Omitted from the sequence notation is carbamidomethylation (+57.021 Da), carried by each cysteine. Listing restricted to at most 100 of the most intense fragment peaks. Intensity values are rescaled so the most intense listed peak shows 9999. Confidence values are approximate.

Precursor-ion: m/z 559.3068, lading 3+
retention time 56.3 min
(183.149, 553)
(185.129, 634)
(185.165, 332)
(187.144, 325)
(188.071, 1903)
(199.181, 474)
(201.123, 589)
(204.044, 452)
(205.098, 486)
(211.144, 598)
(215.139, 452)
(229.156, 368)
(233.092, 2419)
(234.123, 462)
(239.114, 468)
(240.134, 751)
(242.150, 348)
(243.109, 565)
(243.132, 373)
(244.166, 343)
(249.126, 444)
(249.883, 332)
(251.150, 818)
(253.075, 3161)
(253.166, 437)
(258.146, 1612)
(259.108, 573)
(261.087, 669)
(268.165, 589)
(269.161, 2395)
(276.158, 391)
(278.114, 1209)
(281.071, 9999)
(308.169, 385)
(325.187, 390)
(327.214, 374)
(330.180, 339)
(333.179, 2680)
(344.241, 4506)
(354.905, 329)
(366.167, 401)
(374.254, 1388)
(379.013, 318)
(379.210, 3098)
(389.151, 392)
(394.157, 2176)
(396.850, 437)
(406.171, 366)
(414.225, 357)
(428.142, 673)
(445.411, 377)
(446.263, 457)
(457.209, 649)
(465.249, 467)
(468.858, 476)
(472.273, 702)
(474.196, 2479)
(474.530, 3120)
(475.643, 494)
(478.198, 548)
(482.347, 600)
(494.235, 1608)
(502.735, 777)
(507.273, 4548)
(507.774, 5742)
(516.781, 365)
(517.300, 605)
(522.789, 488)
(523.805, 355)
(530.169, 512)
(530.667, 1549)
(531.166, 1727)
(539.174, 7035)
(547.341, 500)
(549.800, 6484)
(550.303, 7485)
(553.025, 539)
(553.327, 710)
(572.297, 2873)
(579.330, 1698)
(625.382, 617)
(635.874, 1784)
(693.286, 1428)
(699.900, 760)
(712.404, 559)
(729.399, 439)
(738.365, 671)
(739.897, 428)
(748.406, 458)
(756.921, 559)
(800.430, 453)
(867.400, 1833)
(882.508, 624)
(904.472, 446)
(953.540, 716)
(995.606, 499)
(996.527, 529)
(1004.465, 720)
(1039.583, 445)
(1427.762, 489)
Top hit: YNQLIRIEEALGEK, probable
Chemical formula: C74H122N20O24
Monoisotopic mass: 1674.8941 Da
Backbone bonds with an ion: 9 of 13
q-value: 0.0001
Peak identities: y2 at 276.158, y3 at 333.179, y4 at 446.263, y5 at 517.300, y9++ at 522.789, y10++ at 579.330, y11++ at 635.874, y12++ at 699.900, y13++ at 756.921, b2 at 278.114, b3 at 406.171, y2-H2O at 258.146, y13-NH3++ at 748.406, b2-NH3 at 261.087, b3-NH3 at 389.151, b8-NH3++ at 507.273, b8-NH3++ iso1 at 507.774

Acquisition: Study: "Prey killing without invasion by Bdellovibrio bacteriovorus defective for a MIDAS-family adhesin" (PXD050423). Experimental condition: organism: Escherichia coli prey with Bdellovibrio bacteriovorus predator; strain: B. bacteriovorus HD100 Δbd0875 on E. coli S17-1; material: empty bdelloplasts enriched by Percoll gradient; genotype: predator deletion of bd0875 (MIDAS adhesin). Protease for the digest: trypsin. These are HCD spectra acquired on Q Exactive.